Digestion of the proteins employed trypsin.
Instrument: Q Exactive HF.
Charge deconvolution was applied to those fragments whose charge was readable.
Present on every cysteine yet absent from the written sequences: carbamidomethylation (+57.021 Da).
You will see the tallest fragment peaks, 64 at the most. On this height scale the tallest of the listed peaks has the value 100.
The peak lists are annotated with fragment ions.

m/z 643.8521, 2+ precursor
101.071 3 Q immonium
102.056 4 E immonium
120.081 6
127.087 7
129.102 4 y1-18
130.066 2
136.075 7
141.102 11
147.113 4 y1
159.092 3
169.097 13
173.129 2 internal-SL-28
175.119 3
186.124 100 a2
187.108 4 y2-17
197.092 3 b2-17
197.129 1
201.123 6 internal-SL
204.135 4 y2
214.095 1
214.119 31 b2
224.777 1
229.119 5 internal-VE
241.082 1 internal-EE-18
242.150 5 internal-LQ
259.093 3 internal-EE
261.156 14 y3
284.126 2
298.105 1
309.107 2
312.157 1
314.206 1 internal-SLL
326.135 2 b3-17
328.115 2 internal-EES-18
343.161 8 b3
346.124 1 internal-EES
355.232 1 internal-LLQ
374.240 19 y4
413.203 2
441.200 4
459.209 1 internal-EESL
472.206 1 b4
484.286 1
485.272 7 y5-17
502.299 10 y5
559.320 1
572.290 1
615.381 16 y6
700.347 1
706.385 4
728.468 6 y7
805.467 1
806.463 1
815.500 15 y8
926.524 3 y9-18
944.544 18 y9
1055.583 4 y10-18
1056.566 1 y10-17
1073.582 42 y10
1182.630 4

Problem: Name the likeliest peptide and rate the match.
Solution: NVEESLLQLGGK (prob. 0.99)

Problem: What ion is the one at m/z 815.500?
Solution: m/z: 815.500 | Ion: y8 | Description: the last 8 residues (SLLQLGGK), charge 1+

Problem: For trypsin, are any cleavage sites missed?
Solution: The peptide contains none.

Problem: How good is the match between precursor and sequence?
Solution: Against the calculated m/z of 643.8512, the error is +1.4 ppm.

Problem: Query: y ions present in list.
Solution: y1, y2, y3, y4, y5, y6, y7, y8, y9 and y10.